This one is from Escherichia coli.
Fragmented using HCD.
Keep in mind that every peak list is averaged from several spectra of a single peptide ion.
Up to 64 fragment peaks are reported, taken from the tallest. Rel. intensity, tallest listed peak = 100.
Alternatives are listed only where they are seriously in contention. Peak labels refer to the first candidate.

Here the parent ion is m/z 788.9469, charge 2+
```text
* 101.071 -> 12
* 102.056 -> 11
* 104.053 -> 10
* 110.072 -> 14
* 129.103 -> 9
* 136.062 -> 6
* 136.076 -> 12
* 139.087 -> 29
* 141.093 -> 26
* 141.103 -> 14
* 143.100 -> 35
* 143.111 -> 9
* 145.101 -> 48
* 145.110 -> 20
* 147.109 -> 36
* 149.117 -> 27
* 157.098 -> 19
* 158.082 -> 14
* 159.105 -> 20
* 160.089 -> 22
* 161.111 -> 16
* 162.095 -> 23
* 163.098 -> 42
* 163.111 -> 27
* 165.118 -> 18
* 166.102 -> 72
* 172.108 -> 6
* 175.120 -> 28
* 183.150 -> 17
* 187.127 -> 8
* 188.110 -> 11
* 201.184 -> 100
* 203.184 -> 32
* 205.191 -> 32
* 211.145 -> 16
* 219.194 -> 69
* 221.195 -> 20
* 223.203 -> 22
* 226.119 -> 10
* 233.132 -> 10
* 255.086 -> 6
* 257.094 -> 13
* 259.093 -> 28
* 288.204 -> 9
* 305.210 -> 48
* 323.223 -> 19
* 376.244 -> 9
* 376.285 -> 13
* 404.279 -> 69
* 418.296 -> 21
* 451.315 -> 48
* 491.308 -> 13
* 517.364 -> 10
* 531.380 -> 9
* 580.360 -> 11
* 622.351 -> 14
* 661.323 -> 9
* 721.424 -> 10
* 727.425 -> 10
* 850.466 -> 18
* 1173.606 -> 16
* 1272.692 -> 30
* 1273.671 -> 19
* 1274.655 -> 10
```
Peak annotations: y(1) 451.315 | y(2) 580.360 | y(3) 727.425 | y(7) 1173.606 | b(1) 404.279 | b(2) 491.308 | b(3) 622.351 | b(4) 721.424 | b(5) 850.466 | a(1) 376.285 | imm E 102.056 | imm M 104.053 | cleaved tag 305.210
First choice: [iTRAQ8plex]-VSMVEFEK[iTRAQ8plex] (0.99)
Monoisotopic mass: 1575.8792 Da; Intensity explained: 20%; Bond coverage: 7 of 7; Protein match: ATP-dependent zinc metalloprotease FtsH (ftsH, P0AAI3); Species: Escherichia coli; Order taken from the database: none